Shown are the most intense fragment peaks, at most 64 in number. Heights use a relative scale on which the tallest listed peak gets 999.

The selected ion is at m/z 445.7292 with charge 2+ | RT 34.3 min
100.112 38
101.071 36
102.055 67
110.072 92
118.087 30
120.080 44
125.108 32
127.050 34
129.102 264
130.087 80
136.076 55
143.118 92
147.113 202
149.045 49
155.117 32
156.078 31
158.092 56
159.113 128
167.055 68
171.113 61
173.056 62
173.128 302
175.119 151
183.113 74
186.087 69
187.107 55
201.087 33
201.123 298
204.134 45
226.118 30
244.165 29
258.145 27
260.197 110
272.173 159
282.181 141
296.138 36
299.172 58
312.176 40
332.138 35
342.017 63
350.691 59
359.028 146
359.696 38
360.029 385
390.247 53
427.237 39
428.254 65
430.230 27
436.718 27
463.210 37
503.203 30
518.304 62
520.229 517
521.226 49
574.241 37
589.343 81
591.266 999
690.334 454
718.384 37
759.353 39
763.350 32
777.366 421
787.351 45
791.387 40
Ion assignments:
mz,ion
591.266,y5
520.229,y4
690.334,y6
777.366,y7
173.128,a2
201.123,b2
175.119,y1
282.181,b3-H2O
159.113,internal SV-CO
143.118,internal VA-CO
183.113,b2-H2O
428.254,b5
171.113,internal VA
158.092,y1-NH3
187.107,internal SV
759.353,y7-H2O
463.210,y3
574.241,y5-NH3
296.138,y5^2
332.138,y2-NH3
503.203,y4-NH3
258.145,internal SVA
Putative peptide: LSVAGNC[Propionamide]R (0.75)

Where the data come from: Sample: Mus musculus. Recorded for this sample: genotype: wild type; material: heart; extract: integral membrane fraction (carbonate-extracted); time: adult. The enzyme used for digestion was trypsin.